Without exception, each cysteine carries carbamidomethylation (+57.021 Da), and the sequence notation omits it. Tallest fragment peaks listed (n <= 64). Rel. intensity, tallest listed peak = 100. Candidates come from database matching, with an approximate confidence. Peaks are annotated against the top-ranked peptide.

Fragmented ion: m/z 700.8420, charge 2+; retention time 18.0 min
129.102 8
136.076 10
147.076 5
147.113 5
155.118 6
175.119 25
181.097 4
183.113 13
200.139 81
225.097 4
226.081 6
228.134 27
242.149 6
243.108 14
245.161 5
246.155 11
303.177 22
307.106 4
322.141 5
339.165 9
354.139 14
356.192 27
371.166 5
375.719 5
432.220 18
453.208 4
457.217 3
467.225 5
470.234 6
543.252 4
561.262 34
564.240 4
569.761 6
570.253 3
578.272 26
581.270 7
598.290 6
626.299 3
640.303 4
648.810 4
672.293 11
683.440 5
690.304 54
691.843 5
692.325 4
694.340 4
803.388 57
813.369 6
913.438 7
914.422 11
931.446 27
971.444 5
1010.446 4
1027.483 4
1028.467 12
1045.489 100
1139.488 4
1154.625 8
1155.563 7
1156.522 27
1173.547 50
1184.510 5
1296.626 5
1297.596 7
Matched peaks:
| m/z | ion |
|---|---|
| 175.119 | y1 +R |
| 303.177 | y2 +Q |
| 432.220 | y3 +E |
| 561.262 | y4 +E |
| 690.304 | y5 +E |
| 803.388 | y6 +L |
| 931.446 | y7 +Q |
| 1045.489 | y8 +N |
| 1173.547 | y9 +Q |
| 228.134 | b2 +NL |
| 356.192 | b3 +Q |
| 470.234 | b4 +N |
| 598.290 | b5 +Q |
| 543.252 | y4-H2O |
| 672.293 | y5-H2O |
| 913.438 | y7-H2O |
| 914.422 | y7-NH3 |
| 457.217 | y7-H2O^2 |
| 1027.483 | y8-H2O |
| 1028.467 | y8-NH3 |
| 1156.522 | y9-NH3 |
| 578.272 | y9-H2O^2 |
| 339.165 | b3-NH3 |
| 453.208 | b4-NH3 |
| 581.270 | b5-NH3 |
| 200.139 | a2 |
| 692.325 | parent-NH3^2 |
| 242.149 | int. LQ |
| 243.108 | int. QN |
| 371.166 | int. QNQ |
Peptide: NLQNQLEEEQR
Match confidence: 0.99
Mods: none
Theoretical neutral mass: 1399.6692 Da
Mass error: +0.2 ppm
Backbone bonds with an ion: 9 of 10
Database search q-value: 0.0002
Neutral mass: 1399.669 Da

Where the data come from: Digestion enzyme: trypsin. The fragments were produced by HCD.